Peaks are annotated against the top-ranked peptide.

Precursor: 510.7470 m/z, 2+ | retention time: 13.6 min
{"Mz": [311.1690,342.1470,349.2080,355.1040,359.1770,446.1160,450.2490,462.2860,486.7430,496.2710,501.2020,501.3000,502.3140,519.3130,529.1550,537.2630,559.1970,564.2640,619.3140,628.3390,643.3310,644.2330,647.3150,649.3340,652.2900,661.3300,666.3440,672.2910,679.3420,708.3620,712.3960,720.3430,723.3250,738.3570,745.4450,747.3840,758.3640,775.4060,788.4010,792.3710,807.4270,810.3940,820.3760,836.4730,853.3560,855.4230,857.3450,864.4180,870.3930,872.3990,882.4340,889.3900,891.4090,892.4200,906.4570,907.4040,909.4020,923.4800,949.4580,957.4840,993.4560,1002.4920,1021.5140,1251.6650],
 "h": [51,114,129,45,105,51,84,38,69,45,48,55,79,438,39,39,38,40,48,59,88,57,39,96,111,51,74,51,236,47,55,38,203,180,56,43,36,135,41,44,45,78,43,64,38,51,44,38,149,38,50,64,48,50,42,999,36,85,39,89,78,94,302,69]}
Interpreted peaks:
- b3, 342.1470
- y3, 349.2080
- internal-N[-17.0265]MC[+57.0215]G, 446.1160
- y4, 462.2860
- y5-H2O, 501.3000
- y5, 519.3130
- b5, 559.1970
- y6-H2O, 661.3300
- b6, 672.2910
- y6, 679.3420
- y7-H2O, 792.3710
- y7, 810.3940
- b8-NH3, 857.3450
- y8-H2O, 889.3900
- y8, 907.4040
Rank 1: IN[-17.0265]MC[+57.0215]GLTTK
Probability: 0.75
Precursor neutral mass: 1019.479 Da

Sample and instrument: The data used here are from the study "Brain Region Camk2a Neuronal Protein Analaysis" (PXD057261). The sample is from Mus musculus. Sample details: extract: BONCAT-labelled protein enrichment (DBCO beads). Enzymatic digestion was performed using trypsin. Instrument | timsTOF Pro.